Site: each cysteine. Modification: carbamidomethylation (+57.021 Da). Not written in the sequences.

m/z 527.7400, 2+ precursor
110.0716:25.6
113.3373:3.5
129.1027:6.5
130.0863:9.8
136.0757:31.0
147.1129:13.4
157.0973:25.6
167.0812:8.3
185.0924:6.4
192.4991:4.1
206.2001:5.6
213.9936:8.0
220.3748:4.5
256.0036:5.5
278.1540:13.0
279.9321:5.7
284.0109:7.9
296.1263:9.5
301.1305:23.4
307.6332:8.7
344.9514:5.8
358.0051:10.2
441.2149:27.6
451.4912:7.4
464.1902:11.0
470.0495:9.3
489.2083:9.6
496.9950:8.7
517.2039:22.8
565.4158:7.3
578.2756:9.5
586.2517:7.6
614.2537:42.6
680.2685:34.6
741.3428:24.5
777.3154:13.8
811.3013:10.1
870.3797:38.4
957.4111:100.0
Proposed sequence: PSEYHYMK (99%)
Formula: C48H67N11O14S | Explained intensity: 75% | Source protein: Ribonuclease P protein subunit p14 (RPP14, O95059) | Species: Homo sapiens | Precursor neutral mass: 1053.465 Da | Order taken from the database: none
Peaks accounted for: {"147.1129": "y1", "278.1540": "y2", "441.2149": "y3", "578.2756": "y4", "741.3428": "y5", "870.3797": "y6", "957.4111": "y7", "185.0924": "b2", "614.2537": "b5", "307.6332": "b5++", "777.3154": "b6", "129.1027": "y1-H2O", "130.0863": "y1-NH3", "167.0812": "b2-H2O", "296.1263": "b3-H2O", "157.0973": "a2", "301.1305": "int. YH", "464.1902": "int. YHY", "517.2039": "int. SEYH", "110.0716": "Imm-H", "136.0757": "Imm-Y"}

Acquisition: Species sampled: Homo sapiens. Fragmentation = HCD.